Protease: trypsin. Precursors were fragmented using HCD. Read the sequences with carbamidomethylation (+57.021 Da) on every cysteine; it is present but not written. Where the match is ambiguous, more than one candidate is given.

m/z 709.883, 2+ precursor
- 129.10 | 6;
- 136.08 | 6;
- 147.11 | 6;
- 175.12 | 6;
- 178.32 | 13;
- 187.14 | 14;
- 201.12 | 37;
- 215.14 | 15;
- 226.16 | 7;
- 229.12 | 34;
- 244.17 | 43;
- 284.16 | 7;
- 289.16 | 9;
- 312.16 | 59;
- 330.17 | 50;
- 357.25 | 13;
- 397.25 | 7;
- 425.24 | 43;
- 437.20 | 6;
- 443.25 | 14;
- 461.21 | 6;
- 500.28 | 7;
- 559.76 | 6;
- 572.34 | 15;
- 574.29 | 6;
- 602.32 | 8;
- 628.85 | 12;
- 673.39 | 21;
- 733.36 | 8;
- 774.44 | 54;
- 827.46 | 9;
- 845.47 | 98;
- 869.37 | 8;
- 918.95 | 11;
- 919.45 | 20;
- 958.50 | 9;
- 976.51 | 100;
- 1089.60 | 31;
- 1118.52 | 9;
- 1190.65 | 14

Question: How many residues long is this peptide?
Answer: 13 residues.

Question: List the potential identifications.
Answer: {"N[Deamidated]LTLMATTSQLPK": 0.99}

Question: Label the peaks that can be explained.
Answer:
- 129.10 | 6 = y1-H2O+;
- 136.08 | 6 = none;
- 147.11 | 6 = y1+;
- 175.12 | 6 = none;
- 178.32 | 13 = none;
- 187.14 | 14 = internal LT-CO;
- 201.12 | 37 = a2+;
- 215.14 | 15 = internal LT;
- 226.16 | 7 = y2-H2O+;
- 229.12 | 34 = b2+;
- 244.17 | 43 = y2+;
- 284.16 | 7 = none;
- 289.16 | 9 = none;
- 312.16 | 59 = b3-H2O+;
- 330.17 | 50 = b3+;
- 357.25 | 13 = y3+;
- 397.25 | 7 = none;
- 425.24 | 43 = b4-H2O+;
- 437.20 | 6 = none;
- 443.25 | 14 = b4+;
- 461.21 | 6 = none;
- 500.28 | 7 = none;
- 559.76 | 6 = none;
- 572.34 | 15 = y5+;
- 574.29 | 6 = b5+;
- 602.32 | 8 = none;
- 628.85 | 12 = none;
- 673.39 | 21 = y6+;
- 733.36 | 8 = none;
- 774.44 | 54 = y7+;
- 827.46 | 9 = y8-H2O+;
- 845.47 | 98 = y8+;
- 869.37 | 8 = none;
- 918.95 | 11 = none;
- 919.45 | 20 = none;
- 958.50 | 9 = y9-H2O+;
- 976.51 | 100 = y9+;
- 1089.60 | 31 = y10+;
- 1118.52 | 9 = none;
- 1190.65 | 14 = y11+